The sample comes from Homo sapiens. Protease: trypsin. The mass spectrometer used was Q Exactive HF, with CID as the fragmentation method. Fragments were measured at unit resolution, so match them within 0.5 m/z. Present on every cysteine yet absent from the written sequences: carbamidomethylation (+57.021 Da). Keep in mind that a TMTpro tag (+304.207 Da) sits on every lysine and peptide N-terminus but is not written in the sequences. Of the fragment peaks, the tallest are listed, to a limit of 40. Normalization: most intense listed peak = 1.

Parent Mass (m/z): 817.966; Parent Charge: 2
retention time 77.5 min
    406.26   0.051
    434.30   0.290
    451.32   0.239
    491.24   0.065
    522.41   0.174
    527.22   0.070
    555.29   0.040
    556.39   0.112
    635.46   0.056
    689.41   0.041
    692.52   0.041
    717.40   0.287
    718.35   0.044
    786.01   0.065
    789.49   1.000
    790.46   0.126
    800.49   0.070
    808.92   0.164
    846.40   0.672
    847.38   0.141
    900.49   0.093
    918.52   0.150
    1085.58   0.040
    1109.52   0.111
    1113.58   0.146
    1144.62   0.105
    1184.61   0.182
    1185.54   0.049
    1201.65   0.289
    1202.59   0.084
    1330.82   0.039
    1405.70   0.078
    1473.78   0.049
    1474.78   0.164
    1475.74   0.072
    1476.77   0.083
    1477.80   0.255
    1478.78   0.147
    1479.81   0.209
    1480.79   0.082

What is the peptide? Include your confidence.
EGPEEPGLAK (near certain, 99%)

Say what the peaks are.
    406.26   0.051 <a1>
    434.30   0.290 <b1>
    451.32   0.239 <y1>
    491.24   0.065 <b2>
    522.41   0.174 <y2>
    527.22   0.070 <?>
    555.29   0.040 <?>
    556.39   0.112 <?>
    635.46   0.056 <y3>
    689.41   0.041 <a4>
    692.52   0.041 <y4>
    717.40   0.287 <b4>
    718.35   0.044 <b4 13C>
    786.01   0.065 <?>
    789.49   1.000 <y5>
    790.46   0.126 <y5 13C>
    800.49   0.070 <?>
    808.92   0.164 <prec-H2O²⁺>
    846.40   0.672 <b5>
    847.38   0.141 <b5 13C>
    900.49   0.093 <y6-H2O>
    918.52   0.150 <y6>
    1085.58   0.040 <a8>
    1109.52   0.111 <?>
    1113.58   0.146 <b8>
    1144.62   0.105 <y8>
    1184.61   0.182 <b9>
    1185.54   0.049 <b9 13C>
    1201.65   0.289 <y9>
    1202.59   0.084 <y9 13C>
    1330.82   0.039 <?>
    1405.70   0.078 <?>
    1473.78   0.049 <?>
    1474.78   0.164 <?>
    1475.74   0.072 <?>
    1476.77   0.083 <?>
    1477.80   0.255 <?>
    1478.78   0.147 <?>
    1479.81   0.209 <?>
    1480.79   0.082 <?>

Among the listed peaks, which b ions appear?
b1, b2, b4, b5, b8 and b9.

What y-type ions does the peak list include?
y1, y2, y3, y4, y5, y6, y8 and y9.

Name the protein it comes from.
Protein FAM83H (FAM83H, Q6ZRV2), residues 655 to 664.

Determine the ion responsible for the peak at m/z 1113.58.
Assignment for m/z 1113.58: b8, i.e. the first 8 residues (EGPEEPGL), charge 1+.